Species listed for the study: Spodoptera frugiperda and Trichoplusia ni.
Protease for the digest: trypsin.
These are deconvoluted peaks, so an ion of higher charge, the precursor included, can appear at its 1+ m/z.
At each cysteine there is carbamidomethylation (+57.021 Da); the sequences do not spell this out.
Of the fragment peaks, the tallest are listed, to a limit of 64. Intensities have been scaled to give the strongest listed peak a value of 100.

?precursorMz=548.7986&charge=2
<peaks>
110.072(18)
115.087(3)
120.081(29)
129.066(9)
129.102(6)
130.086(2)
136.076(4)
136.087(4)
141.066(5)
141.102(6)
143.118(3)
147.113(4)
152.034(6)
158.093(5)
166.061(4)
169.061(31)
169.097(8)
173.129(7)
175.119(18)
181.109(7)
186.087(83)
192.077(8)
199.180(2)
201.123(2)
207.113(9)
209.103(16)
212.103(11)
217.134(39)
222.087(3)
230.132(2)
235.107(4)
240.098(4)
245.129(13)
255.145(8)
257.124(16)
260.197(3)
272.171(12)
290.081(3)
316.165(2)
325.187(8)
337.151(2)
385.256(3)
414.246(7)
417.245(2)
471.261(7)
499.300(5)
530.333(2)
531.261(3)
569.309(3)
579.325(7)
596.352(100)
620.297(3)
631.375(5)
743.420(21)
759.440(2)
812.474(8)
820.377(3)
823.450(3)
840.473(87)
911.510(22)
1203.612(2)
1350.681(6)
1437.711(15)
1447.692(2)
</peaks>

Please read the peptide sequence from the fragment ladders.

Charge 2+ and m/z 548.7986 put the neutral mass of the precursor at 1095.583 Da.

y series from the C-terminal end, starting value H2O + H+ (19.018):
y1 175.119: +156.101 = R
y2 272.171: +97.052 = P
y3 385.256: +113.085 = L/I
y4 499.300: +114.044 = N
y5 596.352: +97.052 = P
y6 743.420: +147.068 = F
y7 840.473: +97.053 = P
y8 911.510: +71.037 = A
Step from the final y ion to the whole peptide (MH+): 185.08 = maybe A + N, or G + Q; order not shown

b series (read from the N-terminus; start 1.007, a proton):
b2 186.087: +185.080 = maybe A + N, or G + Q; order not shown
b3 257.124: +71.037 = A

The steps fix {185.080}APFPNLPR, where a mass stands for residues that they leave open. I and L are not distinguished.

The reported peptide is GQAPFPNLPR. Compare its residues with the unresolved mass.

GQ weighs 185.080, for the gap of 185.080.
The peptide's calculated mass is 1095.583 Da.

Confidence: 0.99
Explained peaks: 120.081 -> imm. F, 141.102 -> AP-CO internal, 158.093 -> a2, 169.061 -> b2-NH3, 169.097 -> AP internal, 175.119 -> y1, 186.087 -> b2, 212.103 -> PN internal, 217.134 -> PF-CO internal, 240.098 -> b3-NH3, 245.129 -> PF internal, 255.145 -> y2-NH3, 257.124 -> b3, 272.171 -> y2, 316.165 -> APF internal, 325.187 -> PNL internal, 337.151 -> b4-NH3, 385.256 -> y3, 499.300 -> y4, 569.309 -> PFPNL internal, 579.325 -> y5-NH3, 596.352 -> y5, 743.420 -> y6, 823.450 -> y7-NH3, 840.473 -> y7, 911.510 -> y8